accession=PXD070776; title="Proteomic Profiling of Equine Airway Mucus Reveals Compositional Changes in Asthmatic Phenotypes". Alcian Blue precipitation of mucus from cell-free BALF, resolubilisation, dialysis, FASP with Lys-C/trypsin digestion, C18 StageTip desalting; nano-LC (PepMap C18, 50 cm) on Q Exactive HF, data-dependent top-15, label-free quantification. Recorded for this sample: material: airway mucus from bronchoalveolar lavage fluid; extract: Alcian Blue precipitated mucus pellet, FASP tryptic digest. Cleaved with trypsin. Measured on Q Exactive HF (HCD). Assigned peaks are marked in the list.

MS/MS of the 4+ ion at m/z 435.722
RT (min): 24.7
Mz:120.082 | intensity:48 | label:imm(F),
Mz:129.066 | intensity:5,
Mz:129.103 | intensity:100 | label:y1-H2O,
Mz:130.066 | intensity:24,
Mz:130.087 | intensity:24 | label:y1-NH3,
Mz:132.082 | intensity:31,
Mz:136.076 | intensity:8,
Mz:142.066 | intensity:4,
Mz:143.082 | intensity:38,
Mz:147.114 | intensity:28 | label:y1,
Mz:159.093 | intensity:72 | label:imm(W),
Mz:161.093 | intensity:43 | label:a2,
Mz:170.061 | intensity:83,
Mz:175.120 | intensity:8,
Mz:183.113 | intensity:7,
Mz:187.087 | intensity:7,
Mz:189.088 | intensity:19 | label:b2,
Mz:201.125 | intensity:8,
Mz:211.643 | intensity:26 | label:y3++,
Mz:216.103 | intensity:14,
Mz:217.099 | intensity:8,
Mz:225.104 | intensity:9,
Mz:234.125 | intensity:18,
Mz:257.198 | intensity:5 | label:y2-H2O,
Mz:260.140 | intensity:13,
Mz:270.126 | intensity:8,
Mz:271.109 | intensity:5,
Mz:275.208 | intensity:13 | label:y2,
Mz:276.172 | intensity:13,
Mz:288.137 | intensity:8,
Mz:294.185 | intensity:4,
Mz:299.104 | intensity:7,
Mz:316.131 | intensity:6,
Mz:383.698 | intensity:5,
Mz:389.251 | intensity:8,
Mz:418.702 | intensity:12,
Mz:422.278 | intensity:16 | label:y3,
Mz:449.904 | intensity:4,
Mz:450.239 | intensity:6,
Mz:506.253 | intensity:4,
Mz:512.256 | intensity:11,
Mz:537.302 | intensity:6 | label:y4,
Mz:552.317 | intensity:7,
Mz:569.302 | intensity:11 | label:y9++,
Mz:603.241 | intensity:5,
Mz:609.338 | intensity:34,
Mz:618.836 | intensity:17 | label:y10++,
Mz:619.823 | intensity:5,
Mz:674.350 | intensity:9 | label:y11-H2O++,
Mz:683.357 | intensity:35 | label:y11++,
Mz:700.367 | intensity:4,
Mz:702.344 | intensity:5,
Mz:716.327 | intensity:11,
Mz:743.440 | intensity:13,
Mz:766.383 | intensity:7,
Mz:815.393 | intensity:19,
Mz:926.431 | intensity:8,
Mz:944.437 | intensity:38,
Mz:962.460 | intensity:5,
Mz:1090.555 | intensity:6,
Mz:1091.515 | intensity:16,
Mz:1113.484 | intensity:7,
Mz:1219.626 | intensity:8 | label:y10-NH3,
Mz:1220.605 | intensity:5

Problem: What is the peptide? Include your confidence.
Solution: {"STWEVIRDSEDFKK": "99%"}

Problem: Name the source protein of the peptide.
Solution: Calcium-activated chloride channel regulator 1 (CLCA1, Q2TU62), residues 271 to 284 (not unique: other genes encoding it, 1).